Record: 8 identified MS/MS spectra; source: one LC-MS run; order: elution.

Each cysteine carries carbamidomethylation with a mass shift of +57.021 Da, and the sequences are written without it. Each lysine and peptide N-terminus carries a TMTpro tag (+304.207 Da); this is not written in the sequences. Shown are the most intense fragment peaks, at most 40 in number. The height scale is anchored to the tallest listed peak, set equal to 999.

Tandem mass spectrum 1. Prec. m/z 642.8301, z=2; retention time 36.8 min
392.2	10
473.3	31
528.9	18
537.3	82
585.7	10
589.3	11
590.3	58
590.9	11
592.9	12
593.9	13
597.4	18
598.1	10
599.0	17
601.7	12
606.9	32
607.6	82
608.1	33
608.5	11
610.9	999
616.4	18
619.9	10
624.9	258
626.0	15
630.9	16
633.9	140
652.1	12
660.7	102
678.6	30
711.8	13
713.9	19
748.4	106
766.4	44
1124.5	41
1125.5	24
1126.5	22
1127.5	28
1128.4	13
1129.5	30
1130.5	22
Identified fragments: 537.3 [y5] | 748.4 [b5] | 633.9 [p-H2O++]
Candidate sequences:
  SIAGDM[Oxidation]GSAR (very likely, 90%)

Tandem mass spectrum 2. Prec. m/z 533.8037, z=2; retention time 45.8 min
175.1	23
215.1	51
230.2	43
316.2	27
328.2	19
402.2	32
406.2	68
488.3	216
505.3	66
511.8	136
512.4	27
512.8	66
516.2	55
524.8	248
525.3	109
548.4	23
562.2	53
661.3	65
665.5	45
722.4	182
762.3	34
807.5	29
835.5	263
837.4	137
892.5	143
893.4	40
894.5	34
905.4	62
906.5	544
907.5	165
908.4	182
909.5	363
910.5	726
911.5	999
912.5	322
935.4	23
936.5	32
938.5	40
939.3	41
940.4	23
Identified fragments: 175.1 [y1 +R] | 402.2 [y4 +GIG] | 562.2 [y5 +C] | 661.3 [y6 +V] | 406.2 [b1 +T] | 505.3 [b2 +V] | 665.5 [b3 +C] | 722.4 [b4 +G] | 835.5 [b5 +I] | 892.5 [b6 +G] | 215.1 [y2-NH3] | 328.2 [y3-NH3] | 488.3 [b2-NH3] | 807.5 [a5] | 524.8 [p-H2O++] | 893.4 [b6 isotope]
Candidate sequences:
  TVCGIGR (near certain, 99%)

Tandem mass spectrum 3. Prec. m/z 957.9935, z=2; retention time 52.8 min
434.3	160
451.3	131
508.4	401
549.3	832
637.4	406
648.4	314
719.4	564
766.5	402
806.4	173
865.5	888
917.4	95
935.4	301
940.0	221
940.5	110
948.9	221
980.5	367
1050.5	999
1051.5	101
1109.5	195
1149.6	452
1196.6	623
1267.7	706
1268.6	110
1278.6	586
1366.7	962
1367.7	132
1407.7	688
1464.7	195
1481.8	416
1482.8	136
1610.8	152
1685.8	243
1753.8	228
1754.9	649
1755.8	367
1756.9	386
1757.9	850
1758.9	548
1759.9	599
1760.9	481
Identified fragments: 451.3 [y1 +K] | 508.4 [y2 +G] | 637.4 [y3 +E] | 766.5 [y4 +E] | 865.5 [y5 +V] | 980.5 [y6 +D] | 1109.5 [y7 +E] | 1196.6 [y8 +S] | 1267.7 [y9 +A] | 1366.7 [y10 +V] | 1481.8 [y11 +D] | 434.3 [b1 +E] | 549.3 [b2 +D] | 648.4 [b3 +V] | 719.4 [b4 +A] | 806.4 [b5 +S] | 935.4 [b6 +E] | 1050.5 [b7 +D] | 1149.6 [b8 +V] | 1278.6 [b9 +E] | 1407.7 [b10 +E] | 1464.7 [b11 +G] | 917.4 [b6-H2O] | 948.9 [p-H2O++] | 1051.5 [b7 isotope] | 1268.6 [y9 isotope] | 1367.7 [y10 isotope] | 1482.8 [y11 isotope]
Candidate sequences:
  EDVASEDVEEGK (near certain, 99%)

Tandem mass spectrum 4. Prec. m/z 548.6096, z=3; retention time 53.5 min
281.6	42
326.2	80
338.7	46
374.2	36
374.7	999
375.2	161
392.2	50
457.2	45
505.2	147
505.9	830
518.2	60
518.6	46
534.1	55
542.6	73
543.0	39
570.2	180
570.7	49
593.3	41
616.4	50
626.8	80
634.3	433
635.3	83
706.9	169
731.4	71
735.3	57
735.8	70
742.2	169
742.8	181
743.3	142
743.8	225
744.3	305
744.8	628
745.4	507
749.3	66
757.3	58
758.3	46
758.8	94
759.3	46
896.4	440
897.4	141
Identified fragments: 392.2 [y3 +CGR] | 505.2 [y4 +L] | 634.3 [y5 +E] | 749.3 [y6 +D] | 896.4 [y7 +F] | 374.7 [b4++] | 505.9 [b6++ +FD] | 570.2 [b7++ +E] | 626.8 [b8++ +L] | 706.9 [b9++ +C] | 735.3 [b10++ +G] | 374.2 [y3-H2O] | 635.3 [y5 isotope] | 897.4 [y7 isotope]
Candidate sequences:
  TRADFDELCGR (near certain, 99%)

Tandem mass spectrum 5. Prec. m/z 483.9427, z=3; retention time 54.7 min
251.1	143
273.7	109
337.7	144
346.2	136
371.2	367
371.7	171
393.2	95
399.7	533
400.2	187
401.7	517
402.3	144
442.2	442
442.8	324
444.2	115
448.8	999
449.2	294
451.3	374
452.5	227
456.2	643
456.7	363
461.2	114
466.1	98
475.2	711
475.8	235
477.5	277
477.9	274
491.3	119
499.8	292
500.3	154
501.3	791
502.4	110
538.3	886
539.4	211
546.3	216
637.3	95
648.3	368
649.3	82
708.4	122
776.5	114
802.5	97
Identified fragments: 501.3 [y4] | 251.1 [y4++] | 648.3 [y5 +F] | 776.5 [y6 +Q] | 546.3 [b2 +LQ] | 802.5 [b4 +QQ] | 401.7 [b4++] | 475.2 [b5++ +F] | 502.4 [y4 isotope] | 649.3 [y5 isotope]
Candidate sequences:
  LQQQFPQTR (near certain, 99%)

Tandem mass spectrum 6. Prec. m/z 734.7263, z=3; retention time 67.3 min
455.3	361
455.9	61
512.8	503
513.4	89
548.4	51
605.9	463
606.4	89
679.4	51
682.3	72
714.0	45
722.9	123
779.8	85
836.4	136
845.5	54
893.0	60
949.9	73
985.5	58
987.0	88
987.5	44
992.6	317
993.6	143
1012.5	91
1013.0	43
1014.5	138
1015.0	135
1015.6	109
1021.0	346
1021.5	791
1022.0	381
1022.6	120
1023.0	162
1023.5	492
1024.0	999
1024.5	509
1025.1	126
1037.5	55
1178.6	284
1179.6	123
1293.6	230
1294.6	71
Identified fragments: 845.5 [y7] | 992.6 [y8 +F] | 1178.6 [y10 +AD] | 1293.6 [y11 +D] | 455.3 [b3++ +KGD] | 1024.5 [b4 +D] | 512.8 [b4++] | 548.4 [b5++ +A] | 605.9 [b6++ +D] | 679.4 [b7++ +F] | 722.9 [b8++ +S] | 779.8 [b9++ +N] | 836.4 [b10++ +I] | 893.0 [b11++ +I] | 949.9 [b12++ +N] | 1014.5 [b13++ +E] | 714.0 [b8-H2O++] | 993.6 [y8 isotope] | 1179.6 [y10 isotope] | 1294.6 [y11 isotope]
Candidate sequences:
  KGDDADFSNIINER (near certain, 99%)

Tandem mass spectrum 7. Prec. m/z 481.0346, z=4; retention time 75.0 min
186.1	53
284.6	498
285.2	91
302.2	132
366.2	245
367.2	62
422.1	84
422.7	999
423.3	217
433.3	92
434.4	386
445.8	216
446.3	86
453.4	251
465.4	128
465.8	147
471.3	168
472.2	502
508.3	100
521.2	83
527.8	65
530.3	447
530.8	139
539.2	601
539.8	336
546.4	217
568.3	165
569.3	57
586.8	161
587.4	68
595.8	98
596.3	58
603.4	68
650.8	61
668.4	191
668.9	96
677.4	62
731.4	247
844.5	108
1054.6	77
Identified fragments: 471.3 [y4] | 568.3 [y5 +P] | 284.6 [y5++] | 434.4 [y8++ +PTT] | 539.2 [y10++ +PI] | 595.8 [y11++ +L] | 433.3 [b2 +AG] | 546.4 [b3 +I] | 603.4 [b4 +G] | 302.2 [b4++] | 731.4 [b5 +Q] | 844.5 [b6 +L] | 422.7 [b6++] | 1054.6 [b8 +PI] | 527.8 [b8++] | 677.4 [b11++ +PTT] | 285.2 [y2-H2O] | 530.3 [y10-H2O++] | 586.8 [y11-H2O++] | 650.8 [y12-H2O++] | 668.4 [b11-H2O++] | 569.3 [y5 isotope]
Candidate sequences:
  AGIGQLPIPTTPPAQR (near certain, 99%)

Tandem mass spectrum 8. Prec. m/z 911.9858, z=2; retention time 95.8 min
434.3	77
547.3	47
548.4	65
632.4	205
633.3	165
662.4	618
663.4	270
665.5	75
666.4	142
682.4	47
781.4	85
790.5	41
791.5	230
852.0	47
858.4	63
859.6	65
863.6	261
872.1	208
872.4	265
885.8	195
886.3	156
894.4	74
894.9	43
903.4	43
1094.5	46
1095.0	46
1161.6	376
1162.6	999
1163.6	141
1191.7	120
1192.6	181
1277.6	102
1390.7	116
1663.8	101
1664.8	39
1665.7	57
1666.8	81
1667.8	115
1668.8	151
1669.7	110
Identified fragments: 632.4 [y5] | 1161.6 [y10] | 434.3 [b1 +E] | 547.3 [b2 +L] | 662.4 [b3 +D] | 858.4 [b5 +PV] | 1191.7 [b8 +FAD] | 663.4 [b3 isotope]
Candidate sequences:
  ELDPVFADALWSR (very likely, 90%)

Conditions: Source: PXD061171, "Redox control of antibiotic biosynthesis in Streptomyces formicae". Source organism: Streptomyces formicae. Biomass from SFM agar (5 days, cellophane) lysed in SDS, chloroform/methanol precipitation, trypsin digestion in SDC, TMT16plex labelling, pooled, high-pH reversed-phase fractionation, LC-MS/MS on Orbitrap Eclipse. Sample details: material: whole-cell biomass; medium: SFM agar; time: 5 days growth. Digestion of the proteins employed trypsin. Instrument and fragmentation method: Orbitrap Eclipse, CID. Low-resolution MS/MS; allow 0.5 m/z on fragment masses.